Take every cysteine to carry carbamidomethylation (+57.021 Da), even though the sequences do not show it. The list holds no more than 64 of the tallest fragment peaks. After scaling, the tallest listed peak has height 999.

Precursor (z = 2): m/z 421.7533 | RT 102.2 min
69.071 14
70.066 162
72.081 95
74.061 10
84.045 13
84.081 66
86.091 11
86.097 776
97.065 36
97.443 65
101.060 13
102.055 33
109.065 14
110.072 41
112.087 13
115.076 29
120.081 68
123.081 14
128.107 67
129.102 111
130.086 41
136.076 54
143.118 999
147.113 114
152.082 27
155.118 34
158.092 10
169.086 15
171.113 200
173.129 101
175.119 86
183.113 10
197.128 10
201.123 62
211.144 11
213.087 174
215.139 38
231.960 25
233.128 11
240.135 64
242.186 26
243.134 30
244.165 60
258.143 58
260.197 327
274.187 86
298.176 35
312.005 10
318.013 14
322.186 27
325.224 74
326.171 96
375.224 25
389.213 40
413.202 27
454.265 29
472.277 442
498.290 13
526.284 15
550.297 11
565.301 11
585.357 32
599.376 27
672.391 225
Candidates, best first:
#1 GLSLPDIK	0.99
Modifications: none
Chemical formula: C38H67N9O12
Mass error: +1.3 ppm
Intensity explained: 77%
Backbone bonds with an ion: 6 of 7
Source protein: Regulator of G-protein signaling 14 (Rgs14, P97492)
Location: 337-344
Observed mass: 841.492 Da
Order not fixed by the main ion series: G1-L2
Assignments:
70.066: imm(P)
84.081: imm(K-17)
86.097: imm(L/I)
129.102: y1-18
130.086: y1-17
143.118: a2
147.113: y1
171.113: b2
173.129: int LS-28
183.113: int LS-18
201.123: int LS
211.144: int LP
213.087: int PD
240.135: b3-18
242.186: y2-18
258.143: b3
260.197: y2
298.176: int SLP
326.171: int LPD
375.224: y3
413.202: int SLPD
454.265: y4-18
472.277: y4
565.301: b6-18
585.357: y5
672.391: y6

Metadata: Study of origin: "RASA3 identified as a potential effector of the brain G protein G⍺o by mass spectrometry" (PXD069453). The material is from Mus musculus. Sample conditions: material: whole brain lysate immunoprecipitate; treatment: anti-Gαo IP, GDP; dose: 100 µM nucleotide; extract: gel plug in-gel tryptic digest. The proteins had been digested by trypsin. Instrument: Q Exactive Plus, HCD.